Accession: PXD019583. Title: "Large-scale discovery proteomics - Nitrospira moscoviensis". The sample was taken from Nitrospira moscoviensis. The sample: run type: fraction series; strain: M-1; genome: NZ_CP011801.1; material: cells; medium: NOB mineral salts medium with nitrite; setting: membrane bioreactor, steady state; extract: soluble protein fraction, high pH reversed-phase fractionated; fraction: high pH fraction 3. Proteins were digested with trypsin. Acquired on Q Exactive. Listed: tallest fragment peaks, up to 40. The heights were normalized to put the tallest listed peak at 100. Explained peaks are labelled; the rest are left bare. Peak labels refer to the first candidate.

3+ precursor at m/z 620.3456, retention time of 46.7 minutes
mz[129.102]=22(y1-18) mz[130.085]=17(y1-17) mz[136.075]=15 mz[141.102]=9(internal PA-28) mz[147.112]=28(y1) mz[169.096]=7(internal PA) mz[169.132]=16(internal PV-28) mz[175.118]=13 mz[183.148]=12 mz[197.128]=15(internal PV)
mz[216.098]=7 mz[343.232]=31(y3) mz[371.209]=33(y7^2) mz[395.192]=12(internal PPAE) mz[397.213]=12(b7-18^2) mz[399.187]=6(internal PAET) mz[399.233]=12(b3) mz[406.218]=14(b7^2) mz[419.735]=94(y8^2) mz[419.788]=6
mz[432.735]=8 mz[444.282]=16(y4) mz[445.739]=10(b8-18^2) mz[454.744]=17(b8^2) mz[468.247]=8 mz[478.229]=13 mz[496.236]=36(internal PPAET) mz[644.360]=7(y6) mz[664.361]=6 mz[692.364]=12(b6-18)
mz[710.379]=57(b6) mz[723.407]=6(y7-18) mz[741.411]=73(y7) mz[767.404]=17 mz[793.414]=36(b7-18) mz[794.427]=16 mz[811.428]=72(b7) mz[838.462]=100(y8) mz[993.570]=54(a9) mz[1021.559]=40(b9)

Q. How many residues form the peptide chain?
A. 17 amino acid residues.

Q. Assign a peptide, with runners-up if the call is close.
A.
1. LERPVDTPLPPAETPVK 99%

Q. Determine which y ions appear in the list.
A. y1, y3, y4, y6, y7 and y8.

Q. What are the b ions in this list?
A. b3, b6, b7, b8 and b9.